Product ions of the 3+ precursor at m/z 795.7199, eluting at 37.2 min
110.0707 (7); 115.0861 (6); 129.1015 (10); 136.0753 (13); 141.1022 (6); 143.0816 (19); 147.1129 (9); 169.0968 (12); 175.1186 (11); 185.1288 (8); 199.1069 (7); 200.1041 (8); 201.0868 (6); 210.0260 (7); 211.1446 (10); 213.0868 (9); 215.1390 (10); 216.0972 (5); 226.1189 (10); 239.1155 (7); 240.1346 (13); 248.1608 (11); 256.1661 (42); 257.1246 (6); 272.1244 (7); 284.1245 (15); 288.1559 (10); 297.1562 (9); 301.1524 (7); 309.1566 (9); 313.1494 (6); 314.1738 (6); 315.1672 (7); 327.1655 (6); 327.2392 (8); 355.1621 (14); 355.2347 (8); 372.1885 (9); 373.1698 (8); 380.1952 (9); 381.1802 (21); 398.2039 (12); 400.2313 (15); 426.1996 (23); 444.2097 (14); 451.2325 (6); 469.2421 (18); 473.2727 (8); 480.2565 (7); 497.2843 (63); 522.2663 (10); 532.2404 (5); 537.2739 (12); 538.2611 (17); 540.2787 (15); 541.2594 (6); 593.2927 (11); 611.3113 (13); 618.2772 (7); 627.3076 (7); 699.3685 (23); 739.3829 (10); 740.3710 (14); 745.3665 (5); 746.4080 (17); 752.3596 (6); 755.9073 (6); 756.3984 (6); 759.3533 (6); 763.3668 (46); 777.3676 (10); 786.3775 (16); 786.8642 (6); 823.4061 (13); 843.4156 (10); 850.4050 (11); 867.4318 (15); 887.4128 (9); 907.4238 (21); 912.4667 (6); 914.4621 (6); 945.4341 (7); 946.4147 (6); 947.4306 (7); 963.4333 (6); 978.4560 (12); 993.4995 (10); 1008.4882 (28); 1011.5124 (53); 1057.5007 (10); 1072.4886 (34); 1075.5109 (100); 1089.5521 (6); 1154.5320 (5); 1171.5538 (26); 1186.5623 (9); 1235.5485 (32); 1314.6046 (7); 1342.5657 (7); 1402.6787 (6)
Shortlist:
  AAETAPAASAAAAQQPAGSPEGVM[Oxidation]SK (prob. 0.99)
Modifications: oxidation on M24
Chemical formula: C98H161N29O38S
Monoisotopic mass: 2384.1278 Da
Matched intensity: 48%
Cleavages seen: 16 of 25
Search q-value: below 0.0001
From protein: Elongation factor Tu, putative (TGME49_320570, A0A125YXC9)
Location: 102-127
Observed mass: 2384.138 Da
Residues whose order the peaks leave open: A8-A12, A13-Q15, P20-E21, M24-S25
Annotation: [(115.0861, "a2"), (129.1015, "y1-18"), (143.0816, "b2"), (147.1129, "y1"), (216.0972, "int(AGS)"), (226.1189, "int(PAG)"), (240.1346, "int(APA)"), (272.1244, "b3"), (284.1245, "int(PEG)"), (297.1562, "int(QPA)"), (301.1524, "int(AASA)"), (313.1494, "int(PAGS)"), (327.1655, "int(PAAS)"), (355.1621, "b4-18"), (373.1698, "b4"), (381.1802, "y3"), (398.2039, "int(PAASA)"), (426.1996, "b5-18"), (444.2097, "b5"), (469.2421, "int(PAASAA)"), (473.2727, "y5-64"), (480.2565, "y4"), (537.2739, "y5"), (538.2611, "y11^2"), (541.2594, "b6"), (593.2927, "y12-18^2"), (699.3685, "y7-64"), (745.3665, "y7-18"), (752.3596, "b9-18"), (763.3668, "y7"), (823.4061, "b10-18"), (850.4050, "y8"), (887.4128, "y19^2"), (907.4238, "y9"), (914.4621, "y10-64"), (978.4560, "y10"), (1011.5124, "y11-64"), (1057.5007, "y23^2"), (1075.5109, "y11"), (1186.5623, "y12-17"), (1314.6046, "y13-17"), (1402.6787, "y14")]
Probable second peptide in the scan: AALVYGQM[Oxidation]NEPPGAR (2+), giving y1 175.1186, b3 256.1661, b4 355.2347, y4 400.2313, y5 497.2843, y7 740.3710, y10 1072.4886, y11 1235.5485

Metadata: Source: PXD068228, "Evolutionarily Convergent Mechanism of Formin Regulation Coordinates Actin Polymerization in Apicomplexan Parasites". The sample was sourced from Toxoplasma gondii ME49. The sample: strain: ME49; extract: in-gel tryptic digest. For digestion, trypsin was used. Mass spectrometer used: Orbitrap Eclipse.